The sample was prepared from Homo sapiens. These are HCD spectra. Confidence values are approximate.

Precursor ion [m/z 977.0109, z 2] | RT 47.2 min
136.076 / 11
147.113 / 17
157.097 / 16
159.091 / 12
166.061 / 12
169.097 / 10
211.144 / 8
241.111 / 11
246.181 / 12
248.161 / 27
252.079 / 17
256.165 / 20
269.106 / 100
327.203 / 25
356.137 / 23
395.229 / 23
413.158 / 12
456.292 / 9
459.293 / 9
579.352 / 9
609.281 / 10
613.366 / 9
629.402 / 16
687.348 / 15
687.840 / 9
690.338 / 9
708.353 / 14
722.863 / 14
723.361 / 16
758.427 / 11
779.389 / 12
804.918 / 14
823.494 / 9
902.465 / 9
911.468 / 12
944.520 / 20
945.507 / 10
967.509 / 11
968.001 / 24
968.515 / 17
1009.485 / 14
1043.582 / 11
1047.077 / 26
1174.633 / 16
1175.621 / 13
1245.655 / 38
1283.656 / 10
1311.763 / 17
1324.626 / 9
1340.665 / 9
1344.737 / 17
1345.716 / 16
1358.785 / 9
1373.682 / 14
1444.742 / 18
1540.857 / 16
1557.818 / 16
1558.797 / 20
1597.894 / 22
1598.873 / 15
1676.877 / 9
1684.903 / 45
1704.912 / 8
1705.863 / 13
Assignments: 147.113 y1+; 246.181 y2+; 459.293 y4+; 629.402 y6+; 758.427 y7+; 944.520 y8+; 1043.582 y9+; 1174.633 y10+; 1245.655 y11+; 1344.737 y12+; 1540.857 y14+; 1597.894 y15+; 1684.903 y16+; 269.106 b2+; 356.137 b3+; 413.158 b4+; 609.281 b6+; 708.353 b7+; 779.389 b8+; 1009.485 b10+; 1324.626 b12+; 902.465 y17-H2O++; 690.338 b7-H2O+; 241.111 a2+; 968.001 parent-H2O++; 327.203 internal LNV; 159.091 immonium W
Top candidate: MHSGPVVAMVWEGLNVVK
Certainty: 0.99
Other candidates: none found
PTMs: none; Elemental formula: C88H141N23O23S2; Calculated mass: 1952.0012 Da; Precursor mass error: +3.1 ppm; Intensity explained: 51%; Bond coverage: 13 of 17; Precursor neutral mass: 1952.007 Da